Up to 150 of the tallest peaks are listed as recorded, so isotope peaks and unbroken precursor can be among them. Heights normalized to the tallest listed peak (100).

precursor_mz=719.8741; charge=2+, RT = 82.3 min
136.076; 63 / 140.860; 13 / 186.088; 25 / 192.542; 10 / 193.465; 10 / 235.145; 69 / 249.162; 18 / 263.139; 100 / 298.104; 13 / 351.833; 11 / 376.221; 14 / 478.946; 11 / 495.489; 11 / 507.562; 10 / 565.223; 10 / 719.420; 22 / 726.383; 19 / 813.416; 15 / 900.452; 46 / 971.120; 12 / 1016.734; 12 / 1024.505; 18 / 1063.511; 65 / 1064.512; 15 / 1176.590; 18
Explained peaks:
y7 726.383
y8 813.416
y9 900.452
y10 1063.511
y11 1176.590
b2 263.139
b3 376.221
a2 235.145
Y immonium 136.076
y10 M+1 1064.512
Assignment: VYIYSSGSVEAQK[+8.0142]
Confidence in the match: more likely than not
Precursor neutral mass: 1437.734 Da

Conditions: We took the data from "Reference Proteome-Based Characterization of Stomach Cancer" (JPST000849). The biological source of the sample is Homo sapiens. The sample: strain: MKN-74; material: cells; health: stomach cancer; fraction: fraction 7. Enzymatic digestion was performed using trypsin. Instrument used: Q Exactive. Fragmentation used: HCD.